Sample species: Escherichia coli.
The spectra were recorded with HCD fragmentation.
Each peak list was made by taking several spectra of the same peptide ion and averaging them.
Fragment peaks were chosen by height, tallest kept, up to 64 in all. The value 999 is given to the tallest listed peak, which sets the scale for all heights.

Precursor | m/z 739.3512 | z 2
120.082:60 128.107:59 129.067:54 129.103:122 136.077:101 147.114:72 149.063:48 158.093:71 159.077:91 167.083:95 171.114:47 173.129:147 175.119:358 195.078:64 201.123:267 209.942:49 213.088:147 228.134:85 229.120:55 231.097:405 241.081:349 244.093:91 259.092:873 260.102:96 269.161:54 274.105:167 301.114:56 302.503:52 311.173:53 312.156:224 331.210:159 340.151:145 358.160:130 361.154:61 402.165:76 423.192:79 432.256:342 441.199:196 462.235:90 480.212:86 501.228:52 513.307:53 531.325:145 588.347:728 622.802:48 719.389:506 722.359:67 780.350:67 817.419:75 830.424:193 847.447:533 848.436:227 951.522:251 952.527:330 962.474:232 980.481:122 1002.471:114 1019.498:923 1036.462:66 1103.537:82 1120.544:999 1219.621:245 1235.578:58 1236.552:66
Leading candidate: EEVTGDQMGVTGVR - confident, 99%
Modifications: none
Elemental formula: C59H100N18O24S
Share of listed intensity explained: 75%
Organism: Escherichia coli
Residues the ladder does not order: G12-V13
Peaks accounted for: 158.093 y1-17, 159.077 internal TG, 173.129 internal VT-28, 175.119 y1, 201.123 internal VT, 229.120 internal EV, 231.097 a2, 241.081 b2-18, 244.093 internal DQ, 259.092 b2, 260.102 internal QM, 274.105 internal TGD, 301.114 internal GDQ, 331.210 y3, 340.151 b3-18, 358.160 b3, 402.165 internal TGDQ, 432.256 y4, 441.199 b4-18, 531.325 y5, 588.347 y6, 719.389 y7, 830.424 y8-17, 847.447 y8, 848.436 y8 13C, 962.474 y9, 1002.471 y10-17, 1019.498 y10, 1120.544 y11, 1219.621 y12